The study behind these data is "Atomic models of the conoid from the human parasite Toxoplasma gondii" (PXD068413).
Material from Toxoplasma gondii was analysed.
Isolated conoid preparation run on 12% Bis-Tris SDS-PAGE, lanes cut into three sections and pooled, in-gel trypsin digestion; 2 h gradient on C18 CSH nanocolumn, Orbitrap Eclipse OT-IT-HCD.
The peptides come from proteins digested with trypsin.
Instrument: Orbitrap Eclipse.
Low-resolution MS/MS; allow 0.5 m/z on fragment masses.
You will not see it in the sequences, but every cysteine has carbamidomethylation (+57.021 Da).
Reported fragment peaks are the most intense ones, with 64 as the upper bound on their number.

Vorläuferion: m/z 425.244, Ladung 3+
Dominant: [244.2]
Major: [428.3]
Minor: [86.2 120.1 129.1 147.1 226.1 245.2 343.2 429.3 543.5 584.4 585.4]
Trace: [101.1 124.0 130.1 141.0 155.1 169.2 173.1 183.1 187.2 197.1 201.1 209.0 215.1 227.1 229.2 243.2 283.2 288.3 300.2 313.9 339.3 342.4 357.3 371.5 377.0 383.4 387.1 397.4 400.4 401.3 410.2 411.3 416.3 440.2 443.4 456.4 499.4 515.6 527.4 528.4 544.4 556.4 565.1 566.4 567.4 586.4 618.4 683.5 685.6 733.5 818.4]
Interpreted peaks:
y2+	244.2
b4+	428.3
y1-H2O+	129.1
b6+	584.4
y3+	343.2
y1+	147.1
y2-H2O+	226.1
b4+ isotope	429.3
b6+ isotope	585.4
y5+	543.5
Imm-L/I	86.2
b4-NH3+	411.3
b6-H2O+	566.4
b8+	818.4
b5+	527.4
y4+	456.4
b3+	357.3
y5+ isotope	544.4
b3-H2O+	339.3
Likeliest peptide: KIDAVGM(ox)SLVPK 50%; or KLDAVGM(ox)SLVPK 50%
Precursor neutral mass: 1272.710 Da